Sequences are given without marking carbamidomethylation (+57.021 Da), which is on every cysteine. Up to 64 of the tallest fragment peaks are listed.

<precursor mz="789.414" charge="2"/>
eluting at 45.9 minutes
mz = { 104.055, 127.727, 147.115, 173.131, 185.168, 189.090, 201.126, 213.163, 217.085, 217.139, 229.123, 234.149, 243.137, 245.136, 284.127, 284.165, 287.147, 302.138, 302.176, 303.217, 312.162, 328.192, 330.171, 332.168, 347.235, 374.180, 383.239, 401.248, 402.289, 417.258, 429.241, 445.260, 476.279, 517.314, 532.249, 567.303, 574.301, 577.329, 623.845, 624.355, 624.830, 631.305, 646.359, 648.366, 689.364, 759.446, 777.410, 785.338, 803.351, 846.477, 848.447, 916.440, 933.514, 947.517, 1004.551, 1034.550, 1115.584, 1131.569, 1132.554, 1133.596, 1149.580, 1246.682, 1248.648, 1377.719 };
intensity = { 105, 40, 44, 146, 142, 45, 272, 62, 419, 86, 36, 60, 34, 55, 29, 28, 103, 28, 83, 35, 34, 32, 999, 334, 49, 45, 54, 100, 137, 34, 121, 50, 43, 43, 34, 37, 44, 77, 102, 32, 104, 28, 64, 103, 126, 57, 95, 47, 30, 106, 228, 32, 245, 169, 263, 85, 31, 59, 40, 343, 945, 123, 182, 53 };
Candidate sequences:
* TDLVN[+0.9840]SVAEATELSK [99%]
Modified residues: deamidation on N5 | Elemental formula: C66H112N16O28 | Calculated monoisotopic mass: 1576.7832 Da | Bond coverage: 13 of 14 | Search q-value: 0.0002 | From protein: HU family DNA-binding protein (hbs, A0A1D2JWY2) | Species: Brochothrix thermosphacta | Neutral mass: 1576.813 Da | Stretches of unproven order: T1-D2
Fragment matches: 330.171 b3+, 1149.580 y11+, 217.085 b2+, 201.126 LS internal, 848.447 y8+, 1248.648 y12+, 947.517 y9+, 173.131 LS-CO internal, 185.168 LV-CO internal, 429.241 b4+, 624.830 y12++, 648.366 y6+, 401.248 a4+, 777.410 y7+, 1034.550 y10+, 302.176 a3+, 577.329 y5+, 213.163 LV internal, 234.149 y2+, 1131.569 y11-H2O+, 347.235 y3+, 189.090 a2+, 147.115 y1+, 476.279 y4+, 1132.554 y11-NH3+, 229.123 DL internal, 312.162 b3-H2O+, 243.137 EL internal, 328.192 DLV internal, 284.127 VN[+0.9840]S-H2O internal, 631.305 b6+, 302.138 VN[+0.9840]S internal

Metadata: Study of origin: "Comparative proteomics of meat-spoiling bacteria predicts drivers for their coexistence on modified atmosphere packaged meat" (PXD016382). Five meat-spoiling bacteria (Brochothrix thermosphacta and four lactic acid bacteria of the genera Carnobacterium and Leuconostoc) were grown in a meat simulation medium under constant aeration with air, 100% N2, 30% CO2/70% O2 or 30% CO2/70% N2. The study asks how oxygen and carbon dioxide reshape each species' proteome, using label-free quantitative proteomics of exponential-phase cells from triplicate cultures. The proteins were cleaved with trypsin. MS instrument: Q Exactive HF-X | fragmentation: HCD.